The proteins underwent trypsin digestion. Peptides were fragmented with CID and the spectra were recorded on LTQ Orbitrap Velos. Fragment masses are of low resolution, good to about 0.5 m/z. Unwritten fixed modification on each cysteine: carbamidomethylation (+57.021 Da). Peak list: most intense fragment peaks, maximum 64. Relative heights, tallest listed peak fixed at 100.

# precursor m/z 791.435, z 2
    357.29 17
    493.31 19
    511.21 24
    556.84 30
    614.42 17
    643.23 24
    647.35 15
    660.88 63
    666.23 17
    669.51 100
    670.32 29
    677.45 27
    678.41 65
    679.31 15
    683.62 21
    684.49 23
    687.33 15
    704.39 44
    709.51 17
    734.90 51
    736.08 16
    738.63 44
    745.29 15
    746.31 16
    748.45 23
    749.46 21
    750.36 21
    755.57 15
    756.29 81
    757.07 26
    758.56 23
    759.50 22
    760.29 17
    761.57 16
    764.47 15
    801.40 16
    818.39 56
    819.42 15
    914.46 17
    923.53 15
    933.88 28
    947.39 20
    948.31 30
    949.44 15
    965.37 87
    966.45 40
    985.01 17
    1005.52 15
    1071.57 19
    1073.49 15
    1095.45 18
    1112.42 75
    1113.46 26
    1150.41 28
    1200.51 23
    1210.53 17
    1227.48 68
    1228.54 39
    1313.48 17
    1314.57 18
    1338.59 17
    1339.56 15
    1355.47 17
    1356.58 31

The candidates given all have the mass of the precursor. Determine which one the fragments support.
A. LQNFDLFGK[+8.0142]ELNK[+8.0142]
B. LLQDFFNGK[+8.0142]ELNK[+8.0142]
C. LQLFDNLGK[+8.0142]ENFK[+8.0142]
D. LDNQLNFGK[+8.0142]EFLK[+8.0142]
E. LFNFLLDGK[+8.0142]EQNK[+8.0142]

B
Per candidate, the matched b and y ions number 7 for A, 16 for B, 5 for C, 3 for D and 5 for E.

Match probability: 99%
Labelled peaks: 511.21: y4; 556.84: y9++; 614.42: y10++; 647.35: y5; 678.41: y11++; 687.33: y6-NH3; 704.39: y6; 734.90: y12++; 746.31: b6-H2O; 764.47: b6; 801.40: y7-NH3; 818.39: y7; 819.42: y7 iso1; 947.39: y8-H2O; 965.37: y8; 966.45: y8 iso1; 1071.57: b9; 1095.45: y9-NH3; 1112.42: y9; 1113.46: y9 iso1; 1200.51: b10; 1210.53: y10-NH3; 1227.48: y10; 1228.54: y10 iso1; 1313.48: b11; 1338.59: y11-NH3; 1339.56: y11-NH3 iso1; 1355.47: y11